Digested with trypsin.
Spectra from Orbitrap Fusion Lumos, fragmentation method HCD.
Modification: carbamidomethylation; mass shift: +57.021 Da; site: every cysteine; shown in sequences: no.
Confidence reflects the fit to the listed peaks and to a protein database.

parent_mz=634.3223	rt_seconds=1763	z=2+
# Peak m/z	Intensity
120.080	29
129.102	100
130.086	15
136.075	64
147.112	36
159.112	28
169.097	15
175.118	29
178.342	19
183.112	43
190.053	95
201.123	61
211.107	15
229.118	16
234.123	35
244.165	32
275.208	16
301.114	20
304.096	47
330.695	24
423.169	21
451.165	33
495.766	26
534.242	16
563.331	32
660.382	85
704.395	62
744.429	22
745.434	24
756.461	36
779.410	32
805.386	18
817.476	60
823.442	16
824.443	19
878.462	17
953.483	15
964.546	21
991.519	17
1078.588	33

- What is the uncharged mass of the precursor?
  1266.630 Da, which is the difference m/z − 1.00728 multiplied by 2.

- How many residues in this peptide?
  10 residues long.

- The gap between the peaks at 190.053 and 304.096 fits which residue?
  The spacing comes out at 114.043. That corresponds to asparagine (N), residue mass 114.043.

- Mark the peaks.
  [(147.112, "y1"), (275.208, "y2"), (704.395, "y6"), (817.476, "y7"), (964.546, "y8"), (1078.588, "y9"), (190.053, "b1"), (304.096, "b2"), (451.165, "b3"), (129.102, "y1-H2O"), (130.086, "y1-NH3"), (423.169, "a3"), (120.080, "imm F")]

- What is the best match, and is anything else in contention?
  - [Acetyl]-M[Oxidation]NFISDQVKK [secure]